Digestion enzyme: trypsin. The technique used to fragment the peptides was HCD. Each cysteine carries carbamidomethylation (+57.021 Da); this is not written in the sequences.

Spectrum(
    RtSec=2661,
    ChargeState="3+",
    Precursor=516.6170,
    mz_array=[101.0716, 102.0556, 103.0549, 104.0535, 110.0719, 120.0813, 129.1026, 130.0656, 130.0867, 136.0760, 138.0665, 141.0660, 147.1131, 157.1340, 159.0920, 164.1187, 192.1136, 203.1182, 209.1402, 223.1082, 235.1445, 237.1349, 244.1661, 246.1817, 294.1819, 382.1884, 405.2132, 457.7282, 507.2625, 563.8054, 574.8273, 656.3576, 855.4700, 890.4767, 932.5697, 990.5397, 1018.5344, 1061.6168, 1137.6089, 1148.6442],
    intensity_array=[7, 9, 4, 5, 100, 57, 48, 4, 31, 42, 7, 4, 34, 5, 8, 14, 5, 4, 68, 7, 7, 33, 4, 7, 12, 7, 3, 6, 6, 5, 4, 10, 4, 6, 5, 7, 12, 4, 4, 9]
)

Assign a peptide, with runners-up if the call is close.
HVYSEAARVLQFK
Estimated confidence: 0.99

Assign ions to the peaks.
101.0716 -> immonium Q | 102.0556 -> immonium E | 110.0719 -> immonium H | 120.0813 -> immonium F | 129.1026 -> y1-H2O | 130.0867 -> y1-NH3 | 136.0760 -> immonium Y | 147.1131 -> y1 | 209.1402 -> a2 | 237.1349 -> b2 | 294.1819 -> y2 | 382.1884 -> b3-H2O | 405.2132 -> y3-NH3 | 457.7282 -> b8++ | 507.2625 -> b9++ | 563.8054 -> b10++ | 574.8273 -> y10++ | 656.3576 -> y11++ | 932.5697 -> y8 | 1061.6168 -> y9 | 1148.6442 -> y10